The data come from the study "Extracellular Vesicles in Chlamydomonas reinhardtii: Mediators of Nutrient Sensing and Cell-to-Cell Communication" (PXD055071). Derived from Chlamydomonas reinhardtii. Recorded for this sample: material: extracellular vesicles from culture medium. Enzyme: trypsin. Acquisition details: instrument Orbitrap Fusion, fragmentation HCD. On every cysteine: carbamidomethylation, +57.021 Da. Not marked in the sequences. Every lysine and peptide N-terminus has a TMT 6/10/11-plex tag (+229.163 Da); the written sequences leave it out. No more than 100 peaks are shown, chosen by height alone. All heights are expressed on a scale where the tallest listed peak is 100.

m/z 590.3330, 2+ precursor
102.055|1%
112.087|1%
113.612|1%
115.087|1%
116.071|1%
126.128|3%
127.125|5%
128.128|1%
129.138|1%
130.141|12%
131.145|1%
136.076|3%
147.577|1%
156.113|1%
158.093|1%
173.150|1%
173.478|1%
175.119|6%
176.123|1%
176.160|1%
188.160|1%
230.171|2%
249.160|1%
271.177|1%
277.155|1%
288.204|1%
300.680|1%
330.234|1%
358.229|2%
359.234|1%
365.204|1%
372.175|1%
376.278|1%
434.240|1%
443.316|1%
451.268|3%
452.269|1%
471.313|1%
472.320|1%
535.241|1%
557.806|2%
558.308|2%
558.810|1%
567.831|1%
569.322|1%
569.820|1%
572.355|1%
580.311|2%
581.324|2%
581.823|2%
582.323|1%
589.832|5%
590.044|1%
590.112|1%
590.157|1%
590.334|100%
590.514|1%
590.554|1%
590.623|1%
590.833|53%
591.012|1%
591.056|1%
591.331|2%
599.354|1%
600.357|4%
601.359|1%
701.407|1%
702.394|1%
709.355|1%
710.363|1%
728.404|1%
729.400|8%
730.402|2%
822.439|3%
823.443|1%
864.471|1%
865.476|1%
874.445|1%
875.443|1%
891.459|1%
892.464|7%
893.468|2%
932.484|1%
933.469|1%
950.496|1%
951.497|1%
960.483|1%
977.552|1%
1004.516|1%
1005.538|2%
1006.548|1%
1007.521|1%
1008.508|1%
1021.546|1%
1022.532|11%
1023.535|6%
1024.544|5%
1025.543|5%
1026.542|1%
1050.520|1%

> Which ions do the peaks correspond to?
mz,ion
175.12,y1 +R
288.20,y2 +I
451.27,y3 +Y
580.31,y4 +E
709.36,y5 +E
822.44,y6 +L
358.23,b1 +Q
471.31,b2 +L
600.36,b3 +E
729.40,b4 +E
892.46,b5 +Y
158.09,y1-NH3
271.18,y2-NH3
434.24,y3-NH3
874.45,b5-H2O
330.23,a1
443.32,a2
701.41,a4
864.47,a5
581.32,p-H2O++
581.82,p-NH3++
590.33,p++
249.16,internal-YI-CO
277.16,internal-YI
372.18,internal-LEE
535.24,internal-LEEY
102.06,imm. E
112.09,imm. R-NH3
136.08,imm. Y
230.17,cleaved tag
126.13,reporter ion
127.13,reporter ion
128.13,reporter ion
129.14,reporter ion
130.14,reporter ion
131.15,reporter ion
176.12,y1 iso1
359.23,b1 iso1
452.27,y3 iso1
472.32,b2 iso1
582.32,p-NH3++ iso1
601.36,b3 iso1
710.36,y5 iso1
730.40,b4 iso1
823.44,y6 iso1
865.48,a5 iso1
875.44,b5-H2O iso1
893.47,b5 iso1

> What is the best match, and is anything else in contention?
QLEEYIR
Reliability: high
Other possibilities: nothing close

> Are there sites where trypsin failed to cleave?
Missed cleavages: none.